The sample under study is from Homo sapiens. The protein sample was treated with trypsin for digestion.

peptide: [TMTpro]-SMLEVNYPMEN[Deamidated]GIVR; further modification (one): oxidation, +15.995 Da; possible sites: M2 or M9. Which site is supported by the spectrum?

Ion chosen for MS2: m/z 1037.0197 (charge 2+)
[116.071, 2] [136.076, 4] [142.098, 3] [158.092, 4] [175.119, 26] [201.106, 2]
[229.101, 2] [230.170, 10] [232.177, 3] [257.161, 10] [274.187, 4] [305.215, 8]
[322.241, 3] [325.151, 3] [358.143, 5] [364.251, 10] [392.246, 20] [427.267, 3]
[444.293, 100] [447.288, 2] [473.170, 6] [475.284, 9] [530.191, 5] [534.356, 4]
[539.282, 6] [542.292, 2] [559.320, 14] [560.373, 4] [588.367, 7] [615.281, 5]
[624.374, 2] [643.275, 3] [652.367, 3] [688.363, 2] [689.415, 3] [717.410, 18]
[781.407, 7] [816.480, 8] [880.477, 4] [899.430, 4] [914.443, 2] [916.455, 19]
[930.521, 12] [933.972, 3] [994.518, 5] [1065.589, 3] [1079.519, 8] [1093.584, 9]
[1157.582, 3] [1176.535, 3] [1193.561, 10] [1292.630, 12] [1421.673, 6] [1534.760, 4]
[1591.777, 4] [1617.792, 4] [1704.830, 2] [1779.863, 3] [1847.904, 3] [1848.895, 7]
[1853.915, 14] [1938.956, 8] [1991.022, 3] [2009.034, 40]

M2 accounts for y8 at 916.455, y10 at 1193.561 and y11 at 1292.630, which M9 cannot do. The position is M2, as in [TMTpro]-SM[Oxidation]LEVNYPMEN[Deamidated]GIVR.

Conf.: very high, 99%
Assignments:
y4 444.29
y1 175.12
b1 392.25
y8 916.46
b4-CH4SO 717.41
y5 559.32
b6-CH4SO 930.52
y11 1292.63
y10 1193.56
y2-NH3 257.16
a1 364.25
b2-CH4SO 475.28
b7-CH4SO 1093.58
b5-CH4SO 816.48
y9 1079.52
tag ion 305.22
b4 781.41
b3-CH4SO 588.37
b2 539.28
int. PMEN[Deamidated] 473.17
y12 1421.67
int. PME 358.14
b6 994.52
int. PMEN[Deamidated]G 530.19
y1-NH3 158.09
y14-CH4SO 1617.79
immonium Y 136.08
b5 880.48
y8-NH3 899.43
y13 1534.76
y2 274.19
y4-NH3 427.27
b7 1157.58
y10-NH3 1176.54
int. PMEN[Deamidated]GI 643.28
b3 652.37
int. PM 229.10
y6 688.36
y5-NH3 542.29
int. PM-CO 201.11
a3 624.37